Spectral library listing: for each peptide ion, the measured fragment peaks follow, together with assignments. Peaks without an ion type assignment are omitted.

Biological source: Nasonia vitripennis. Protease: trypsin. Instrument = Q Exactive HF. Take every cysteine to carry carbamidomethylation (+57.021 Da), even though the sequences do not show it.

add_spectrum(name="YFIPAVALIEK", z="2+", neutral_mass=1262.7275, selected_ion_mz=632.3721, peaks={
    102.055: (9, "imm E"),
    120.081: (42, "imm F"),
    129.102: (28, "y1-H2O"),
    130.086: (6, "y1-NH3"),
    136.075: (52, "imm Y"),
    141.102: (5, "internal PA-CO"),
    147.112: (15, "y1"),
    157.133: (4, "internal AL-CO"),
    169.097: (8, "internal PA"),
    185.127: (3, "internal AL"),
    215.138: (5, "internal IE-CO"),
    242.149: (6, "internal AVA"),
    243.133: (3, "internal IE"),
    258.143: (8, "y2-H2O"),
    268.164: (9, "internal PAV"),
    283.143: (100, "a2"),
    311.138: (93, "b2"),
    339.202: (13, "internal PAVA"),
    389.240: (6, "y3"),
    420.761: (31, "y8^2+"),
    452.286: (26, "internal PAVAL"),
    565.370: (13, "internal PAVALI"),
    573.359: (8, "y5"),
    672.429: (9, "y6"),
    743.464: (7, "y7"),
    840.517: (78, "y8"),
    953.602: (10, "y9")
})
Reliability: very high

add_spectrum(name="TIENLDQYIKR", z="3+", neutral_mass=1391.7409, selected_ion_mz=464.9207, peaks={
    101.071: (14, "imm Q"),
    102.056: (11, "imm E"),
    136.075: (87, "imm Y"),
    175.119: (23, "y1"),
    187.144: (100, "a2"),
    197.128: (7, "b2-H2O"),
    200.139: (14, "y3-NH3^2+"),
    215.139: (15, "b2"),
    303.213: (8, "y2"),
    416.297: (6, "y3"),
    468.268: (5, "y7^2+"),
    525.293: (9, "y8^2+"),
    579.360: (11, "y4"),
    580.806: (21, "y9-H2O^2+"),
    589.815: (11, "y9^2+"),
    707.419: (13, "y5"),
    822.443: (20, "y6"),
    935.529: (7, "y7")
})
Reliability: very high

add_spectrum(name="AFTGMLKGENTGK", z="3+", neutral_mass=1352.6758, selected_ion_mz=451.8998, peaks={
    102.055: (4, "imm E"),
    104.053: (28, "imm M"),
    120.081: (100, "imm F"),
    129.102: (71, "y1-H2O"),
    130.086: (11, "y1-NH3"),
    147.113: (20, "y1"),
    191.118: (56, "a2"),
    204.134: (9, "y2"),
    219.113: (11, "b2"),
    290.117: (10, "internal TGM"),
    517.765: (18, "y10^2+"),
    568.293: (29, "y11^2+"),
    605.292: (46, "y6"),
    733.376: (15, "y7"),
    846.464: (9, "y8")
})
Reliability: very high

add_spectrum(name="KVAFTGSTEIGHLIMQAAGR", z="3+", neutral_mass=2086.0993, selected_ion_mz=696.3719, peaks={
    175.119: (41, "y1"),
    211.144: (16, "b2-NH3"),
    374.213: (14, "y4"),
    498.773: (17, "y9^2+"),
    502.272: (22, "y5"),
    614.821: (36, "b12^2+"),
    633.310: (59, "y6"),
    671.359: (22, "b13^2+"),
    746.397: (100, "y7"),
    770.898: (35, "y15^2+"),
    821.423: (44, "y16^2+"),
    821.924: (49, "y16^2+ 13C"),
    859.483: (59, "y8"),
    894.956: (25, "y17^2+"),
    895.458: (32, "y17^2+ 13C"),
    921.471: (24, "b9"),
    921.961: (16, "y18-NH3^2+"),
    930.474: (82, "y18^2+"),
    980.009: (20, "y19^2+"),
    996.528: (34, "y9"),
    1053.560: (61, "y10"),
    1091.571: (25, "b11"),
    1166.650: (19, "y11")
})
Reliability: very high